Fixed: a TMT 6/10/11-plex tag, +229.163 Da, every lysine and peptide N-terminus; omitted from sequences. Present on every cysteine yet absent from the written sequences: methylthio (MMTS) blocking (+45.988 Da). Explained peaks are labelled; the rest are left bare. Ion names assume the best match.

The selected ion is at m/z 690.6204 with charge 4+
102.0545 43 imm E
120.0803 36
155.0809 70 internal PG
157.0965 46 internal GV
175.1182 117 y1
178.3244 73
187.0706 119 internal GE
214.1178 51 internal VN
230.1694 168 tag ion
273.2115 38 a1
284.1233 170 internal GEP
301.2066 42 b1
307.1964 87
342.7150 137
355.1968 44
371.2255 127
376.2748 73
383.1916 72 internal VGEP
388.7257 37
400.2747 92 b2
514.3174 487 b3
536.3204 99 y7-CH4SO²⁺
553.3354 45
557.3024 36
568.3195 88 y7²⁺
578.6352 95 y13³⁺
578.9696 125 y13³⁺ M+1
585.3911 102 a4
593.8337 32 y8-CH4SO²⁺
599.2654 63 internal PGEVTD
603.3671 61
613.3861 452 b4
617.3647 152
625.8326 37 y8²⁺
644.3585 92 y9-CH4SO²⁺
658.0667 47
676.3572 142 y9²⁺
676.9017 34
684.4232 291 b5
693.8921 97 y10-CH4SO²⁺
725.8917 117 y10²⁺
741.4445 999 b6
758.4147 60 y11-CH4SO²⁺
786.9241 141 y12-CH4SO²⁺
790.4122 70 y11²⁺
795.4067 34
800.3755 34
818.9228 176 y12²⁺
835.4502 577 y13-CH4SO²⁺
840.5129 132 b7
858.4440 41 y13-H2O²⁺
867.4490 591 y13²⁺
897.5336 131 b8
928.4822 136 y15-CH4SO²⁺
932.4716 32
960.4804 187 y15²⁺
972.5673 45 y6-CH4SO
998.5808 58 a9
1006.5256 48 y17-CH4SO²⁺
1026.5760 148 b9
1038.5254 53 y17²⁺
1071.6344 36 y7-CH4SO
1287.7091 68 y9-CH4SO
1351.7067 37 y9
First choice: AVNVAGVGEPGEVTDVIEM[Oxidation]KDR
Confidence: 0.99
Other contenders: nothing close
Formula: C112[13C]8H201N29[15N]2O40S; Precursor error: -1.9 ppm; Intensity explained: 87%; Protein match: Titin (Ttn, A2ASS6); Taxon: Mus musculus

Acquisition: The sample was sourced from Mus musculus. Sample details: strain: C57BL/6J; material: quadriceps muscle; extract: TiO2 phosphopeptide enrichment (acetyl-lysine flow-through); sex: female; mixed groups: young, aged, aged + Corylin, pooled reference. Proteolytic enzyme: trypsin. Spectrometer: Orbitrap Fusion Lumos.